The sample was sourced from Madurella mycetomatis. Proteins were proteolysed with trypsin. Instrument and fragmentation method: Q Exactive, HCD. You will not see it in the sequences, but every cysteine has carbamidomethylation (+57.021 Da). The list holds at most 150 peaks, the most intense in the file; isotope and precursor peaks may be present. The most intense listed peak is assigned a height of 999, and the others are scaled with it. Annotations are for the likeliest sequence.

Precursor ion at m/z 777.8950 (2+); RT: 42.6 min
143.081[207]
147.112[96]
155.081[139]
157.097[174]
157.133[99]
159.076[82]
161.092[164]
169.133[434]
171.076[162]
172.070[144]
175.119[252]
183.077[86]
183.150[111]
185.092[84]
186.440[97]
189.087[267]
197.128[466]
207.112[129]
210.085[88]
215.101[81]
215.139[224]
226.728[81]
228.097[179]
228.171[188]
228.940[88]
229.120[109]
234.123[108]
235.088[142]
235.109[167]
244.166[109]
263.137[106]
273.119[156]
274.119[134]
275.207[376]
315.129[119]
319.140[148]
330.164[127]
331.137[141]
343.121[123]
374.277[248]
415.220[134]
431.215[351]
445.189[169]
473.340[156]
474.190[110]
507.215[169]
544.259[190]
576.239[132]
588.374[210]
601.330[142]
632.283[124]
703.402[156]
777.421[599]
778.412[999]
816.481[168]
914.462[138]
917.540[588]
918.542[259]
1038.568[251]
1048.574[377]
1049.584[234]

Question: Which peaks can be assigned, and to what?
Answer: 147.112 y1 +K, 275.207 y2 +K, 374.277 y3 +V, 473.340 y4 +V, 588.374 y5 +D, 703.402 y6 +D, 816.481 y7 +L, 917.540 y8 +T, 1048.574 y9 +M, 189.087 b2 +ST, 507.215 b5 +GNF, 171.076 b2-H2O, 228.097 b3-H2O, 343.121 b4-NH3, 161.092 a2, 273.119 internal TGN, 319.140 internal GNF, 330.164 internal TLD, 918.542 y8 M+1, 1049.584 y9 M+1

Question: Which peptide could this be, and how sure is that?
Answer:
* STGNFMTLDDVVKK - 99%

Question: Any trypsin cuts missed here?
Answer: After K13; 1 in total.